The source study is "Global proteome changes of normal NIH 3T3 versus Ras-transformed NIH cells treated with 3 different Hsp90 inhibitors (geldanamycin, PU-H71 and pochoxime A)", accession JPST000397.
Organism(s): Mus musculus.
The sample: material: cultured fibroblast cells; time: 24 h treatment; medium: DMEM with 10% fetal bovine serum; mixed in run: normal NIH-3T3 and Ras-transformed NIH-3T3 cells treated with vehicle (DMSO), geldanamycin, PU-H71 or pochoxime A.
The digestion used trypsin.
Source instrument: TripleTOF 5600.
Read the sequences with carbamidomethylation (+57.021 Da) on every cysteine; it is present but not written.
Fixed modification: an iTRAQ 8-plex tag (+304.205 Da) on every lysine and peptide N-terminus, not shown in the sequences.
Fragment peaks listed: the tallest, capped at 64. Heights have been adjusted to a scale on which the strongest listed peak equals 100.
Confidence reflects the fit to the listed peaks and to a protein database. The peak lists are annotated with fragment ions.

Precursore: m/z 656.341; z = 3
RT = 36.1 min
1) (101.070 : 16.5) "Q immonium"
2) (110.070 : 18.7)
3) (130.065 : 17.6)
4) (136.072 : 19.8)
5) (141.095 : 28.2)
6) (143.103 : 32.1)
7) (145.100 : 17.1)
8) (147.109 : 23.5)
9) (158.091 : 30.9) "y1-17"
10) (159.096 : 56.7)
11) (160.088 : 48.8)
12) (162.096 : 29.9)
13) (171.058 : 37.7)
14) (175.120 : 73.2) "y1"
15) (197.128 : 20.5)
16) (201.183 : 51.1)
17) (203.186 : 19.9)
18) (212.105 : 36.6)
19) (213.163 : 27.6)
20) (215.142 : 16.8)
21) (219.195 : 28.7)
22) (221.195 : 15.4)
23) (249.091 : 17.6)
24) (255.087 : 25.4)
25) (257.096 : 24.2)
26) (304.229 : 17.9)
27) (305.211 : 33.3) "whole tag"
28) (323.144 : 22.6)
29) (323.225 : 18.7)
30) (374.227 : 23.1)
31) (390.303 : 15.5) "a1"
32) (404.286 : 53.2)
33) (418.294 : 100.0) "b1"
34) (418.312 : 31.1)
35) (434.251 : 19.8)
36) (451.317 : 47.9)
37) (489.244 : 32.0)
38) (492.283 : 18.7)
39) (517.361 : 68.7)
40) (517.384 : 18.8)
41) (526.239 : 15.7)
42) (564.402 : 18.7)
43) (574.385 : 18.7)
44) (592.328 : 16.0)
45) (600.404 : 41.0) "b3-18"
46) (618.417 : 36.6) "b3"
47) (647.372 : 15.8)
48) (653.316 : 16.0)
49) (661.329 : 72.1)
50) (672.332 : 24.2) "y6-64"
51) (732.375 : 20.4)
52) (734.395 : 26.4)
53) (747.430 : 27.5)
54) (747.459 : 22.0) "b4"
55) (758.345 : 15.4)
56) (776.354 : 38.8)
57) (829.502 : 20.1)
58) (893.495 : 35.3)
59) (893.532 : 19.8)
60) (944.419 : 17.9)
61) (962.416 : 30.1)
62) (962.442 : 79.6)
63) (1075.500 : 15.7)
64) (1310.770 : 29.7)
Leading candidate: LLSELDQQSTEM[+15.9949]PR
How sure: 0.60
Lower-ranked matches: another sequence or form (0.40)
Observed mass: 1966.001 Da